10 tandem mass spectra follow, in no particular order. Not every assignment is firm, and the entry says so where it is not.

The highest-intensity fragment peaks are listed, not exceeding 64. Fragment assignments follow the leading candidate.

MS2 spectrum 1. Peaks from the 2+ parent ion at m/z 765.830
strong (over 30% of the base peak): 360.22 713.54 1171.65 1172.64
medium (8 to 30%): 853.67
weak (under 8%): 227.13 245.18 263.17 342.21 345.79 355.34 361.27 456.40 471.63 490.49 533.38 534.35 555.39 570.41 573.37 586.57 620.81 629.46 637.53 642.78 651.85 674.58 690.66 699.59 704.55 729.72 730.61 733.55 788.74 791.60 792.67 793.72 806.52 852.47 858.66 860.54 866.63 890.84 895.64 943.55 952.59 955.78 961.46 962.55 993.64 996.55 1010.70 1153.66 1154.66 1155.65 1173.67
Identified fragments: 263.17: y2, 360.22: y3, 361.27: y3 isotope, 570.41: y5, 943.55: b8-H2O, 961.46: b8, 962.55: b8 isotope, 1153.66: b10-H2O, 1154.66: b10-NH3, 1155.65: b10-NH3 isotope, 1171.65: b10, 1172.64: b10 isotope
Peptide matches: {"IYHGN[Deamidated]C[Carbamidomethyl]NTPIPED": 0.60, "IYHGNC[Carbamidomethyl]N[Deamidated]TPIPED": 0.35}
From protein: Xyloside xylosyltransferase 1 (XXYLT1, Q8NBI6) | Species: Homo sapiens | Measured neutral mass: 1529.645 Da

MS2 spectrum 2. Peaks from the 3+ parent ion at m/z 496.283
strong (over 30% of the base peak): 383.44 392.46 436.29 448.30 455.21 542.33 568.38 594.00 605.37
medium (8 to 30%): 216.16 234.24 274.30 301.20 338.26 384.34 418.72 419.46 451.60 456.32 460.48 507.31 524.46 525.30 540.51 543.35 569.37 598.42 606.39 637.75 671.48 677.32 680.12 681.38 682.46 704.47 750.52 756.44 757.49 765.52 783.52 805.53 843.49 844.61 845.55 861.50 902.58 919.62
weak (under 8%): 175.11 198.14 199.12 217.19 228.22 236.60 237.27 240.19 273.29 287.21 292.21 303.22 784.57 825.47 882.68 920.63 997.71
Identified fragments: 303.22: y5++, 383.44: b7-H2O++, 392.46: b7++, 455.21: b4, 456.32: b4 isotope, 460.48: y8++, 568.38: b5, 569.37: b5 isotope, 605.37: y5, 606.39: y5 isotope, 682.46: b6, 704.47: y6, 765.52: b7-H2O, 783.52: b7, 784.57: b7 isotope, 805.53: y7, 882.68: b8, 919.62: y8, 920.63: y8 isotope, 997.71: b9
Peptide matches: {"RVQALNTVN[Deamidated]QSKK": 0.50, "RVQALNTVNQ[Deamidated]SKK": 0.45}
From protein: SH3 and PX domain-containing protein 2A (SH3PXD2A, Q5TCZ1) | Species: Homo sapiens | Measured neutral mass: 1485.827 Da

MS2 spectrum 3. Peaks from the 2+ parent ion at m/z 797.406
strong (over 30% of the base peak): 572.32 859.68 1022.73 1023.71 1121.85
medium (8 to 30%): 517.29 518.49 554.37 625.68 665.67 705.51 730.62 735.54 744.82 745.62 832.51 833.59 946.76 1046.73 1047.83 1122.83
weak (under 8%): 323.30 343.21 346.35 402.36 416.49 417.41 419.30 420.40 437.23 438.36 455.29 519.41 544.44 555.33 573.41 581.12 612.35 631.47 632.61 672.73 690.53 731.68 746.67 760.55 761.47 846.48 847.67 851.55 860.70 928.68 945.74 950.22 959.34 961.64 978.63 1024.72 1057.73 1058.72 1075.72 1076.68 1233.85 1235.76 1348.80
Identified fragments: 416.49: y4, 455.29: b4-H2O, 517.29: y5, 544.44: a5, 554.37: b5-H2O, 572.32: b5, 573.41: b5 isotope, 625.68: y11++, 730.62: y7, 731.68: y7 isotope, 735.54: b6, 846.48: b7-H2O, 859.68: y8, 860.70: y8 isotope, 961.64: b8-NH3, 978.63: b8, 1022.73: y9, 1023.71: y9 isotope, 1121.85: y10, 1122.83: y10 isotope, 1235.76: b11, 1348.80: b12
Peptide matches: {"[Formyl]-SNDKVYENVTGLVK": 0.70, "S[Formyl]NDKVYENVTGLVK": 0.15}
Measured neutral mass: 1592.797 Da

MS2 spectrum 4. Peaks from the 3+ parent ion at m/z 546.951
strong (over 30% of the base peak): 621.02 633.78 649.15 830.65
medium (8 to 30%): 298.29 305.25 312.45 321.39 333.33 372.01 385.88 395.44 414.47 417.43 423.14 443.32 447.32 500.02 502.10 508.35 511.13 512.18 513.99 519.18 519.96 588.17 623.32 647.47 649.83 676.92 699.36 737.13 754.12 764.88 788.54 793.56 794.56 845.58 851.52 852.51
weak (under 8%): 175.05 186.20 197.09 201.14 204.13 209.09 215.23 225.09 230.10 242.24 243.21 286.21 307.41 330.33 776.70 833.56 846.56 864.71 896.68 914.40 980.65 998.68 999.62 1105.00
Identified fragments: 186.20: a1, 298.29: b2-NH3, 321.39: b5++, 333.33: y2, 385.88: b6-H2O++, 414.47: b7-H2O++, 417.43: y7-H2O++, 423.14: b7++, 443.32: b3, 447.32: y3, 500.02: y8++, 623.32: b5-H2O, 647.47: y5, 788.54: b6, 833.56: y7-H2O, 845.58: b7, 846.56: b7 isotope, 851.52: y7, 852.51: y7 isotope, 980.65: y8-H2O, 998.68: y8, 999.62: y8 isotope
Peptide matches: {"[Carbamidomethyl]-RTQPTFGFTVNWK": 0.70}
Measured neutral mass: 1637.831 Da

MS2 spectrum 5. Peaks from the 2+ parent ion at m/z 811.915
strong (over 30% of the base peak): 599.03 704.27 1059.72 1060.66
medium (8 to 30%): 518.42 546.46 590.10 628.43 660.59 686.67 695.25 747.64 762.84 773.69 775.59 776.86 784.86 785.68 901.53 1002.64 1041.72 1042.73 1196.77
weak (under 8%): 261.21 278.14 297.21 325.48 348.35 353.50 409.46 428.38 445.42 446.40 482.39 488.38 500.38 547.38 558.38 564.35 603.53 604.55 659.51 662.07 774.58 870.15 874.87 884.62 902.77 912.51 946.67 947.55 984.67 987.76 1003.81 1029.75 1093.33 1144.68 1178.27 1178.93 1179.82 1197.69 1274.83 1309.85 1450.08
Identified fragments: 297.21: b3-NH3, 409.46: b4-H2O, 428.38: y3-NH3, 445.42: y3, 546.46: b5-H2O, 558.38: y4, 564.35: b5, 590.10: b11++ or y10-H2O++, 599.03: y10++, 603.53: b6-H2O, 659.51: y5, 695.25: y12-H2O++, 704.27: y12++, 747.64: y13++, 773.69: y6, 774.58: y6 isotope, 884.62: y7-NH3, 901.53: y7, 946.67: b9-H2O, 984.67: y8-H2O, 1002.64: y8, 1003.81: y8 isotope, 1041.72: y9-H2O, 1059.72: y9, 1060.66: y9 isotope, 1196.77: y10, 1197.69: y10 isotope, 1274.83: b12-H2O, 1309.85: y11
Peptide matches: {"ESPLHGTQNTINK[Formyl]R": 0.90}
Intensity explained: 68% | Backbone bonds with an ion: 11 of 13 | From protein: Avidin (AVD, P02701) | Species: Gallus gallus | Measured neutral mass: 1621.815 Da

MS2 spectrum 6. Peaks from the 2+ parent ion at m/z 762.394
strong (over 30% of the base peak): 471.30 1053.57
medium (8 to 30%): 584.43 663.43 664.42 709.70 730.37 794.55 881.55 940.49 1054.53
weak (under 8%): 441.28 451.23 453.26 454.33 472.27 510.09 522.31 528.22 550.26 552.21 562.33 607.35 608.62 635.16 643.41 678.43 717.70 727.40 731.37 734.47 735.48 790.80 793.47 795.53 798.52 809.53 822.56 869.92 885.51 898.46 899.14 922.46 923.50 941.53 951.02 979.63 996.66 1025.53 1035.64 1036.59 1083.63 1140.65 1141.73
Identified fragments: 441.28: b5, 454.33: y4-NH3, 471.30: y4, 472.27: y4 isotope, 528.22: b6, 584.43: y5, 643.41: b7, 678.43: y13++, 730.37: b8, 731.37: b8 isotope, 794.55: y7, 795.53: y7 isotope, 881.55: y8, 922.46: b10-H2O, 940.49: b10, 941.53: b10 isotope, 996.66: y9, 1025.53: a11, 1035.64: b11-H2O, 1053.57: b11, 1054.53: b11 isotope, 1140.65: y11, 1141.73: y11 isotope
Peptide matches: {"[Delta:H(2)C(2)]-AASQGSDSPLLPAQR": 0.90}
Intensity explained: 76% | Backbone bonds with an ion: 8 of 14 | From protein: SH3 and PX domain-containing protein 2A (SH3PXD2A, Q5TCZ1) | Species: Homo sapiens | Measured neutral mass: 1522.773 Da

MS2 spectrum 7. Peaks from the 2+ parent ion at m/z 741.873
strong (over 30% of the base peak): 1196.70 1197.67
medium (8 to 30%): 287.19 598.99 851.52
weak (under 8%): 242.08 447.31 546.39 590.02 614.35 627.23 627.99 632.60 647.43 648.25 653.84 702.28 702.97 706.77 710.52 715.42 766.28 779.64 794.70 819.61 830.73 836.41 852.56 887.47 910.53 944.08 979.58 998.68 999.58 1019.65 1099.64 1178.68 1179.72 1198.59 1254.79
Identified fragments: 287.19: b2, 447.31: y3, 546.39: y4, 598.99: y10++, 647.43: y5, 648.25: y5 isotope, 653.84: y11-H2O++, 851.52: y7, 852.56: y7 isotope, 998.68: y8, 999.58: y8 isotope, 1178.68: y10-H2O, 1196.70: y10, 1197.67: y10 isotope
Peptide matches: {"[Carbamidomethyl]-TQPTFGFTVNWK": 0.60}
Measured neutral mass: 1481.731 Da

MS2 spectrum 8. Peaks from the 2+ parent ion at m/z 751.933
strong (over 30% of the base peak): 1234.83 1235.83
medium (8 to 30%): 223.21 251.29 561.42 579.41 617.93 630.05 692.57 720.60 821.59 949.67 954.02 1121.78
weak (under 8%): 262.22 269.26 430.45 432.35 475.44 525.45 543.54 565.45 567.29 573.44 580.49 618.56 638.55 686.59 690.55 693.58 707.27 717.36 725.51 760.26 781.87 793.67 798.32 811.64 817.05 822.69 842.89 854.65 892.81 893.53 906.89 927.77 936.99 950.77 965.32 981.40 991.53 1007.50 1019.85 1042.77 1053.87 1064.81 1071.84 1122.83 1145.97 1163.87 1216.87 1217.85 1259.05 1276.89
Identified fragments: nothing assigned
Peptide matches: no peptide assigned
Measured neutral mass: 1501.851 Da

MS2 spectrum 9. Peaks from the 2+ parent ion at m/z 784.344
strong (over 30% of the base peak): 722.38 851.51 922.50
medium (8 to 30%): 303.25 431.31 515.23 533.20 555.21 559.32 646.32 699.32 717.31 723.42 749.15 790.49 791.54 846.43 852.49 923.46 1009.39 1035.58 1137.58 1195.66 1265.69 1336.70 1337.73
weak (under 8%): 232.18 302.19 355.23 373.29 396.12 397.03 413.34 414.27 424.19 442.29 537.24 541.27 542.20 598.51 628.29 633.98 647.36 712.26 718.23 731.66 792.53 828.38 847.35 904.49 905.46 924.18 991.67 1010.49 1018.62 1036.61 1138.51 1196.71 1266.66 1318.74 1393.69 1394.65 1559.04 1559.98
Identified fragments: 232.18: y2, 302.19: b3, 303.25: y3, 355.23: b4-H2O, 373.29: b4, 413.34: y4-H2O, 414.27: y4-NH3, 431.31: y4, 515.23: b5-H2O, 533.20: b5, 541.27: y5-H2O, 559.32: y5, 598.51: y10++, 628.29: b6-H2O, 633.98: y11++, 646.32: b6, 647.36: b6 isotope, 699.32: b7-H2O, 717.31: b7, 718.23: b7 isotope, 722.38: y6, 723.42: y6 isotope, 828.38: b8-H2O, 846.43: b8, 847.35: b8 isotope, 851.51: y7, 852.49: y7 isotope, 904.49: y8-H2O, 922.50: y8, 923.46: y8 isotope, 1009.39: b9, 1010.49: b9 isotope, 1018.62: y9-NH3, 1035.58: y9, 1036.61: y9 isotope, 1137.58: b10, 1138.51: b10 isotope, 1195.66: y10, 1196.71: y10 isotope, 1265.69: b11, 1318.74: b12-H2O, 1336.70: b12, 1337.73: b12 isotope, 1393.69: b13, 1394.65: b13 isotope
Peptide matches: {"[Acetyl]-SGDAC[Carbamidomethyl]IAEYQQAGR": 0.80}
Measured neutral mass: 1566.673 Da

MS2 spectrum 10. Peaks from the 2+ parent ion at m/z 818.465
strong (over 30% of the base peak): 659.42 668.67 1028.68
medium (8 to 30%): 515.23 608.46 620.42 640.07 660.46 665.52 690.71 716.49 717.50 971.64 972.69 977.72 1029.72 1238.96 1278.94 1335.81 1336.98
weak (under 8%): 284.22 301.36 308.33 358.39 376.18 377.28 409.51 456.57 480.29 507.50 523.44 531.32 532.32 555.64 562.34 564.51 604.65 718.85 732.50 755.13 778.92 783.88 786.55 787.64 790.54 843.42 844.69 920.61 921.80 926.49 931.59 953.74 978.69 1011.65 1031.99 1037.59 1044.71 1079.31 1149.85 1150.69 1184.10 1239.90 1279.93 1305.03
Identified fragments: 284.22: b3-NH3, 301.36: b3, 515.23: y10++, 562.34: y6, 608.46: b6, 659.42: y7, 660.46: y7 isotope, 668.67: y13++, 844.69: y8, 931.59: y9, 977.72: b9, 978.69: b9 isotope, 1011.65: y10-NH3, 1028.68: y10, 1029.72: y10 isotope, 1238.96: y12, 1239.90: y12 isotope, 1335.81: y13, 1336.98: y13 isotope
Peptide matches: {"KATPPIPSK[Carbamidomethyl]PPGGFGK": 0.70}
Measured neutral mass: 1634.915 Da

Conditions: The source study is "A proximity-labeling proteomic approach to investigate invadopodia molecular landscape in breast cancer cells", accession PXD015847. Source organism: Homo sapiens. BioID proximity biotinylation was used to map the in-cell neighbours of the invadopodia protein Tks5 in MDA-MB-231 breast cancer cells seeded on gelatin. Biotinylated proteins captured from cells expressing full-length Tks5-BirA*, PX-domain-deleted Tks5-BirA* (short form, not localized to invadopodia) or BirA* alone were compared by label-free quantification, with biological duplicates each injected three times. Protease: trypsin. The experiment used LTQ Orbitrap Velos as its mass spectrometer. Expect fragment mass errors of up to 0.5 m/z.